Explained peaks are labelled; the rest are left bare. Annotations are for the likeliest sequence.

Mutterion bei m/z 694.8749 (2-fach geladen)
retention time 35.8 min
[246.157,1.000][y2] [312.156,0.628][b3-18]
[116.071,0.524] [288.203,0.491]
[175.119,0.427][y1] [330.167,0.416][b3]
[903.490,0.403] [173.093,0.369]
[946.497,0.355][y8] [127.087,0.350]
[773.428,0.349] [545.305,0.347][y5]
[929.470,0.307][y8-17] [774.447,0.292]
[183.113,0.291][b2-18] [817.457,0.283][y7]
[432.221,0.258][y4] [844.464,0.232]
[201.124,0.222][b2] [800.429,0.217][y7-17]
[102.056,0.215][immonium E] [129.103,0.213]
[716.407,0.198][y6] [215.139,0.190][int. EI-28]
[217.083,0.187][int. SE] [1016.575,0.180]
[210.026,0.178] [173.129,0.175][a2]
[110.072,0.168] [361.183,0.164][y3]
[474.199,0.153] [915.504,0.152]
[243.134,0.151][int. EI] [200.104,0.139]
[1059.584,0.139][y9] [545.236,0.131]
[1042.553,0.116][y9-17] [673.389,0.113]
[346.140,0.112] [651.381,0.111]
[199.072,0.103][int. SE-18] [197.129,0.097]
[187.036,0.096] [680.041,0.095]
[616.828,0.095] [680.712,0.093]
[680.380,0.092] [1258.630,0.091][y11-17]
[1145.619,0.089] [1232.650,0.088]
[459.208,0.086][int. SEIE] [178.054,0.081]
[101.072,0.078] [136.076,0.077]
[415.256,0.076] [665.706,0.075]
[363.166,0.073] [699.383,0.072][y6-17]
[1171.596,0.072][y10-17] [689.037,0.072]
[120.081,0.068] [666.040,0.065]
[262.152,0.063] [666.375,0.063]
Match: ISEIETK(carb)LADAR
P(correct): 90%
Alternatives: -
Formula: C58H101N17O22; Calculated monoisotopic mass: 1387.7307 Da; Matched intensity: 52%; Bonds covered: 10 of 11; Measured neutral mass: 1387.735 Da

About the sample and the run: Sample from Candidatus Nitrospira inopinata. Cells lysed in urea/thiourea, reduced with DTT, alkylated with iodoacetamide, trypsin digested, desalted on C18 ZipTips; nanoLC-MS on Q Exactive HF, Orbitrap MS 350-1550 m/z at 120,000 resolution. The digest was prepared with trypsin. Precursors were fragmented using HCD; instrument: Q Exactive HF.